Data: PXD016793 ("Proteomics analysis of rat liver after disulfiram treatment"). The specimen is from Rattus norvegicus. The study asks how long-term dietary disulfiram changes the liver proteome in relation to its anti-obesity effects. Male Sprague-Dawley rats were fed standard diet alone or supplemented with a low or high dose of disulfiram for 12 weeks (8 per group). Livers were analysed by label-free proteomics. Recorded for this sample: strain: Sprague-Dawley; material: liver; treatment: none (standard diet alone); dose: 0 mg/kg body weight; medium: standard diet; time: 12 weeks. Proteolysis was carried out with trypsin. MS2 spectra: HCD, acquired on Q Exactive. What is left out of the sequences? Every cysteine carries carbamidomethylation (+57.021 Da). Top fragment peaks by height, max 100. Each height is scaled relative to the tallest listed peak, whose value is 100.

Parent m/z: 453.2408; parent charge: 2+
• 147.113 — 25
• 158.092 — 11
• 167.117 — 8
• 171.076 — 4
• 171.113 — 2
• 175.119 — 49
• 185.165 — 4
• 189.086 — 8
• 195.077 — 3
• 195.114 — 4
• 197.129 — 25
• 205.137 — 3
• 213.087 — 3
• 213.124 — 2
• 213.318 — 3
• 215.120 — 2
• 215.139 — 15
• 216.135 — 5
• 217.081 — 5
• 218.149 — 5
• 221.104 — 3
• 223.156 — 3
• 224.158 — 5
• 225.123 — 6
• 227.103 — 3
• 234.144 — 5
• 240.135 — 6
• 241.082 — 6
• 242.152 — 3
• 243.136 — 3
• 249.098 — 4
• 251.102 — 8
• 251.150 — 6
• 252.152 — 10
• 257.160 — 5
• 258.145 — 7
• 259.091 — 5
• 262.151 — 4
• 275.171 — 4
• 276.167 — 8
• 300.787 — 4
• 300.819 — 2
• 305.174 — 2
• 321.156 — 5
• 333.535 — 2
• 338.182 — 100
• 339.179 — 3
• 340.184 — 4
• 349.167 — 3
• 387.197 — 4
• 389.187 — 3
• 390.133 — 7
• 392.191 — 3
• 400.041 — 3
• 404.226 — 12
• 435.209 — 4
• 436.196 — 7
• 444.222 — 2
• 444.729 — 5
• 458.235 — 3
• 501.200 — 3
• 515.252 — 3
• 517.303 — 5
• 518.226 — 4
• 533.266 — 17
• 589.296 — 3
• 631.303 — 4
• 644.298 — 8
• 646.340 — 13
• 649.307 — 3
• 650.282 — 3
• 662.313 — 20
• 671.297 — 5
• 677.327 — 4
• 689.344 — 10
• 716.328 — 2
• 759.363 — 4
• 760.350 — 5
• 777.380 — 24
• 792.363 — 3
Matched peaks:
147.113 y(1)
777.380 y(6)
646.340 y(5)
251.102 b(4)-NH3²⁺
258.145 y(2)-NH3
760.350 y(6)-NH3
444.729 p-NH3²⁺
257.160 y(2)-H2O
517.303 y(4)
275.171 y(2)
631.303 b(5)
518.226 b(4)
759.363 b(6)
501.200 b(4)-NH3
389.187 b(3)
Suggested sequence: KMEELQK - 0.99
Mods: none
Elemental formula: C38H68N10O13S
Calculated mass: 904.4688 Da
Error: -1.9 ppm
Matched intensity: 19%
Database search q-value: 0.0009
Neutral mass: 904.467 Da
Residues the ladder does not order: none